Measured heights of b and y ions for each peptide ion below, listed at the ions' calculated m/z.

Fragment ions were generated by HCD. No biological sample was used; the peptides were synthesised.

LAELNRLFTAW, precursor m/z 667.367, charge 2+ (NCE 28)
185.128,34 = b(2); 205.097,100 = y(1); 276.134,52 = y(2); 314.171,23 = b(3); 377.182,11 = y(3);
405.745,2 = b(7)^2; 427.255,4 = b(4); 479.279,5 = b(8)^2; 510.785,2 = y(8)^2; 524.250,6 = y(4);
529.803,11 = b(9)^2; 541.298,1 = b(5); 565.322,8 = b(10)^2; 575.306,3 = y(9)^2; 610.825,1 = y(10)^2;
637.334,2 = y(5); 697.399,12 = b(6); 793.436,8 = y(6); 810.483,14 = b(7); 907.478,21 = y(7);
957.552,35 = b(8); 1020.562,18 = y(8); 1058.599,29 = b(9); 1129.636,55 = b(10); 1149.605,23 = y(9);
1220.642,9 = y(10)

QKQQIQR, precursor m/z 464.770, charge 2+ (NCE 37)
175.119,43 = y(1); 257.161,6 = b(2); 303.178,31 = y(2); 385.219,7 = b(3); 400.741,6 = y(6)^2;
416.262,31 = y(3); 544.320,53 = y(4); 626.362,2 = b(5); 672.379,100 = y(5); 754.421,2 = b(6);
800.474,8 = y(6)

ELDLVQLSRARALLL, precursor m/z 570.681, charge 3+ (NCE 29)
132.102,7 = y(1); 243.134,5 = b(2); 245.186,2 = y(2); 358.161,2 = b(3); 450.293,7 = y(8)^2;
506.835,13 = y(9)^2; 570.864,89 = y(10)^2; 620.398,100 = y(11)^2; 676.940,31 = y(12)^2; 734.454,81 = y(13)^2;
790.996,4 = y(14)^2

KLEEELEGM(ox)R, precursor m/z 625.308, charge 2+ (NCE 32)
175.119,18 = y(1); 242.186,30 = b(2); 371.229,20 = b(3); 379.176,32 = y(3); 500.271,10 = b(4);
508.218,22 = y(4); 621.302,30 = y(5); 629.314,10 = b(5); 742.398,8 = b(6); 750.345,30 = y(6);
871.441,10 = b(7); 879.388,42 = y(7); 928.462,4 = b(8); 1008.430,100 = y(8); 1075.498,2 = b(9);
1121.514,56 = y(9)

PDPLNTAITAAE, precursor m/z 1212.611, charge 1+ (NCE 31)
213.087,36 = b(2); 310.140,32 = b(3); 423.224,65 = b(4); 537.267,73 = b(5); 638.314,57 = b(6);
676.351,12 = y(7); 709.352,100 = b(7); 822.436,55 = b(8); 923.483,16 = b(9); 994.520,17 = b(10)

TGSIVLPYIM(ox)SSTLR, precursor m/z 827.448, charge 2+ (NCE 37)
159.076,21 = b(2); 175.119,24 = y(1); 246.108,69 = b(3); 288.203,7 = y(2); 359.193,52 = b(4);
389.251,3 = y(3); 458.261,28 = b(5); 476.283,7 = y(4); 542.279,17 = y(9)^2; 563.315,14 = y(5);
710.350,10 = y(6); 823.434,10 = y(7); 986.498,10 = y(8); 1083.550,100 = y(9); 1196.634,21 = y(10);
1295.703,10 = y(11)

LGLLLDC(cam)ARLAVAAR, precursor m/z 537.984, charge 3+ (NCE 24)
171.113,7 = b(2); 284.197,23 = b(3); 397.281,8 = b(4); 414.264,1 = y(8)^2; 416.262,2 = y(4);
494.279,8 = y(9)^2; 506.784,1 = b(9)^2; 510.365,2 = b(5); 551.793,40 = y(10)^2; 608.335,100 = y(11)^2;
664.877,70 = y(12)^2; 721.419,17 = y(13)^2; 749.930,43 = y(14)^2

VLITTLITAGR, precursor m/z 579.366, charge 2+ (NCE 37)
175.119,11 = y(1); 213.160,95 = b(2); 232.140,6 = y(2); 303.178,9 = y(3); 326.244,7 = b(3);
404.225,34 = y(4); 427.292,3 = b(4); 517.309,52 = y(5); 528.339,1 = b(5); 630.393,35 = y(6);
731.441,52 = y(7); 832.489,100 = y(8); 945.573,60 = y(9); 1058.657,6 = y(10)

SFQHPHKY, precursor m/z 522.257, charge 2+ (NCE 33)
182.081,21 = y(1); 310.176,67 = y(2); 341.177,5 = y(5)^2; 363.166,15 = b(3); 367.672,2 = b(6)^2;
405.206,6 = y(6)^2; 431.720,36 = b(7)^2; 447.235,47 = y(3); 478.741,14 = y(7)^2; 500.225,41 = b(4);
544.288,100 = y(4); 597.278,4 = b(5); 681.347,14 = y(5); 734.337,23 = b(6); 809.405,15 = y(6);
862.432,4 = b(7); 956.474,2 = y(7)

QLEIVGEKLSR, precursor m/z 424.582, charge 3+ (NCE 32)
175.119,18 = y(1); 242.150,3 = b(2); 252.169,16 = y(4)^2; 262.151,29 = y(2); 316.690,4 = y(5)^2;
345.201,82 = y(6)^2; 375.235,74 = y(3); 394.735,91 = y(7)^2; 451.277,27 = y(8)^2; 503.330,54 = y(4);
515.798,20 = y(9)^2; 572.340,2 = y(10)^2; 632.373,16 = y(5); 689.394,100 = y(6); 788.462,38 = y(7);
901.547,4 = y(8)

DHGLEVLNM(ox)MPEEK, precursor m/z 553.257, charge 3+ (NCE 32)
147.113,12 = y(1); 251.629,4 = y(4)^2; 253.093,31 = b(2); 276.155,24 = y(2); 310.115,15 = b(3);
317.149,2 = y(5)^2; 382.701,3 = b(7)^2; 390.667,2 = y(6)^2; 405.198,7 = y(3); 423.199,15 = b(4);
439.722,4 = b(8)^2; 447.688,4 = y(7)^2; 502.251,98 = y(4); 504.230,6 = y(8)^2; 513.240,16 = b(9)^2;
552.241,72 = b(5); 633.291,48 = y(5); 651.310,100 = b(6); 764.394,22 = b(7); 780.327,16 = y(6);
878.437,14 = b(8); 894.370,29 = y(7); 1007.454,5 = y(8); 1025.472,6 = b(9); 1156.513,1 = b(10)

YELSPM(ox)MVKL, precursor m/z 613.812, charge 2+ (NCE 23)
132.102,1 = y(1); 260.197,22 = y(2); 293.113,90 = b(2); 359.265,3 = y(3); 367.701,3 = y(6)^2;
406.197,17 = b(3); 467.759,7 = y(8)^2; 490.306,2 = y(4); 493.229,12 = b(4); 532.280,2 = y(9)^2;
548.264,2 = b(9)^2; 734.394,40 = y(6); 737.317,1 = b(6); 821.426,51 = y(7); 868.358,3 = b(7);
934.510,100 = y(8); 967.426,20 = b(8); 1063.553,11 = y(9); 1095.521,1 = b(9)